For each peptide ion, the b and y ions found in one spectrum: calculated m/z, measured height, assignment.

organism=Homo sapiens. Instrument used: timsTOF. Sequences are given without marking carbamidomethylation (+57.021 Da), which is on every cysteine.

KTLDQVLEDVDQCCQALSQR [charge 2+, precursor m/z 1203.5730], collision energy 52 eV
343.234	100	b3
458.261	57	b4
574.331	30	y5
586.320	76	b5
685.388	59	b6
702.389	57	y6
862.420	61	y7
927.515	33	b8
1022.451	46	y8

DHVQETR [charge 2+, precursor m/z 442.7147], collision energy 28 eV
253.093	27	b2
276.167	54	y2
352.162	24	b3
533.268	56	y4
609.263	43	b5
632.336	100	y5

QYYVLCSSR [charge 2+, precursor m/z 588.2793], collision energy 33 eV
262.151	27	y2
349.183	38	y3
455.193	21	b3
509.214	42	y4
554.261	14	b4
622.298	100	y5
721.366	79	y6
884.429	41	y7
1047.493	31	y8

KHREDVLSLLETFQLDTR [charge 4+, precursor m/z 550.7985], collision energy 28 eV
276.156	23	b4++
276.167	63	y2
391.194	40	y3
422.262	15	b3
483.262	28	b8++
504.278	79	y4
539.804	66	b9++
561.793	34	y9++
596.346	100	b10++
632.336	36	y5
660.867	37	b11++
666.332	27	b5
711.391	24	b12++
765.400	13	b6
779.405	23	y6
880.452	49	y7
1078.600	13	b9

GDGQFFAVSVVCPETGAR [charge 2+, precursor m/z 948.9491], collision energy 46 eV
303.178	23	y3
358.136	32	b4
404.225	33	y4
505.204	39	b5
533.268	4	y5
630.321	100	y6
652.273	40	b6
723.310	38	b7
790.351	41	y7
822.378	41	b8
889.420	37	y8
909.410	11	b9
988.488	12	y9
1008.479	31	b10
1075.520	40	y10
1107.547	17	b11
1174.589	9	y11
1245.626	21	y12
1392.694	19	y13

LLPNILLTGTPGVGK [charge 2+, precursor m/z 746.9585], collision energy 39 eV
204.134	27	y2
303.203	79	y3
438.271	62	b4
457.277	100	y5
551.355	59	b5
558.325	7	y6
615.346	37	y7
664.439	42	b6
716.394	56	y8
829.478	60	y9
878.571	21	b8
942.562	52	y10
1055.646	13	y11
1266.742	21	y13
1289.783	20	b13

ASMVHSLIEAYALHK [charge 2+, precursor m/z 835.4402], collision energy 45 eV
284.172	100	y2
397.256	54	y3
839.444	90	b8
1039.524	99	b10
1144.636	70	y10

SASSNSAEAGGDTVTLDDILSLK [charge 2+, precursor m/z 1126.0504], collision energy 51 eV
447.183	53	b5
534.215	100	b6
688.424	70	y6
734.295	29	b8
803.451	46	y7
862.354	94	b10
916.535	52	y8
1017.583	97	y9
1116.651	66	y10

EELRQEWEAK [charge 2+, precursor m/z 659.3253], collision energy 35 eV
347.193	82	y3
528.278	61	b4
533.272	86	y4
656.336	78	b5
785.379	96	b6
790.373	100	y6
946.474	52	y7
971.458	63	b7
1059.558	81	y8
1100.501	73	b8
1171.538	11	b9

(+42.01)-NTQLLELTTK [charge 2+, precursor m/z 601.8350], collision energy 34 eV
248.160	100	y2
349.208	66	y3
499.251	28	b4
704.419	48	y6
741.378	80	b6
854.462	56	b7

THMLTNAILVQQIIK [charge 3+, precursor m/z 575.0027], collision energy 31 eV
239.114	41	b2
370.154	15	b3
483.238	34	b4
501.340	29	y4
584.286	14	b5
629.398	20	y5
698.329	20	b6
728.466	10	y6
769.366	100	b7
841.551	21	y7
882.450	11	b8
954.635	19	y8
1094.603	7	b10

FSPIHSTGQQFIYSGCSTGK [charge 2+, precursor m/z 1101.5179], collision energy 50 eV
332.160	100	b3
582.303	64	b5
609.266	37	y6
669.336	84	b6
696.298	57	y7
1247.573	24	y11